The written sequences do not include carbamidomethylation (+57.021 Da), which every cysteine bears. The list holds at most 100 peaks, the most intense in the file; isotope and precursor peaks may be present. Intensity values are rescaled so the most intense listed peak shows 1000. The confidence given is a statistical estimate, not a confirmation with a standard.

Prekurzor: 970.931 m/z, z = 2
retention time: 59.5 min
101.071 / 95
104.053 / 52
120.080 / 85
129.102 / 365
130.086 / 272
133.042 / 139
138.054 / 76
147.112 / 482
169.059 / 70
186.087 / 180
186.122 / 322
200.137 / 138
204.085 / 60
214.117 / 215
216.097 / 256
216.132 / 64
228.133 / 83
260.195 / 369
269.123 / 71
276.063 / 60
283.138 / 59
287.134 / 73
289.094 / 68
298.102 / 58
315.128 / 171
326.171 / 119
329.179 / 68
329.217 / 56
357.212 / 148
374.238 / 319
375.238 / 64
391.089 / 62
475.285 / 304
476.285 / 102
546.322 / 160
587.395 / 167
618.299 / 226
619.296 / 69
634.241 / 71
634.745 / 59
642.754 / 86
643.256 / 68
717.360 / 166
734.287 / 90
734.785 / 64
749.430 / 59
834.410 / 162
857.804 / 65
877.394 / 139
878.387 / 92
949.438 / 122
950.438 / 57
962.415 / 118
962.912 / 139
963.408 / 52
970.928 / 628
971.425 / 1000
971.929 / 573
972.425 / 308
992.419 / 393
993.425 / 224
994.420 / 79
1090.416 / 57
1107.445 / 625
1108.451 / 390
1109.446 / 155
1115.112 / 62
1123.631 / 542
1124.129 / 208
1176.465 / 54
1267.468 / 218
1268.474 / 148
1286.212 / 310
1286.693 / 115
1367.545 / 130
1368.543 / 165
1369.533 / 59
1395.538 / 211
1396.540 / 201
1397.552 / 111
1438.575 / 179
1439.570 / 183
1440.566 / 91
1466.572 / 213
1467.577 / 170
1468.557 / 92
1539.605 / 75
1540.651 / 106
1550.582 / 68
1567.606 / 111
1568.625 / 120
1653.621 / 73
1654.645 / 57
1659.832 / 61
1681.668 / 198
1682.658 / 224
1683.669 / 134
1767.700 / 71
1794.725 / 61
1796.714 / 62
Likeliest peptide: ANEFRVCDDCQATNIK
ID confidence: 99%
Molecular formula: C78H125N25O29S2
Bonds covered: 13 of 15
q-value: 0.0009
Protein match: UPF0741 protein YwzC (ywzC, O32280)
Location: 2-17
Measured neutral mass: 1939.847 Da
Annotation: 101.071 -> Q immonium; 120.080 -> F immonium; 129.102 -> y1-H2O; 130.086 -> y1-NH3; 133.042 -> C(cam) immonium; 147.112 -> y1; 169.059 -> b2-NH3; 186.087 -> b2; 200.137 -> int(NI-CO); 216.097 -> int(TN); 228.133 -> int(NI); 260.195 -> y2; 276.063 -> int(CD); 287.134 -> a3; 289.094 -> int(CQ); 298.102 -> b3-NH3; 315.128 -> b3; 329.179 -> int(TNI); 357.212 -> y3-NH3; 374.238 -> y3; 375.238 -> y3 13C; 391.089 -> int(CDD); 475.285 -> y4; 476.285 -> y4 13C; 546.322 -> y5; 618.299 -> b5; 634.241 -> b10 2+; 634.745 -> b10 2+ 13C; 717.360 -> b6; 834.410 -> y7; 877.394 -> b7; 878.387 -> y14 2+; 949.438 -> y8; 950.438 -> y8 13C; 962.415 -> precursor-NH3 2+; 962.912 -> precursor-NH3 2+ 13C; 963.408 -> precursor-NH3 2+ 13C2; 970.928 -> precursor 2+; 971.425 -> precursor 2+ 13C; 971.929 -> precursor 2+ 13C2; 972.425 -> precursor 2+ 13C3; 992.419 -> b8; 993.425 -> b8 13C; 994.420 -> b8 13C2; 1090.416 -> b9-NH3; 1107.445 -> b9; 1108.451 -> b9 13C; 1109.446 -> b9 13C2; 1267.468 -> b10; 1268.474 -> b10 13C; 1367.545 -> a11; 1368.543 -> a11 13C; 1395.538 -> b11; 1396.540 -> b11 13C; 1397.552 -> b11 13C2; 1438.575 -> a12; 1439.570 -> a12 13C; 1440.566 -> a12 13C2; 1466.572 -> b12; 1467.577 -> b12 13C; 1550.582 -> b13-NH3; 1567.606 -> b13; 1681.668 -> b14; 1682.658 -> b14 13C; 1683.669 -> b14 13C2

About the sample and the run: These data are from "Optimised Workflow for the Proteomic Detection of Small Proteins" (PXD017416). Material from Bacillus subtilis subsp. subtilis str. 168 was analysed. Sample conditions: strain: 168 trp+; material: cells (intracellular proteins); extract: Lys-C digest; method: Q Exactive, HCD. Fragmentation method: HCD.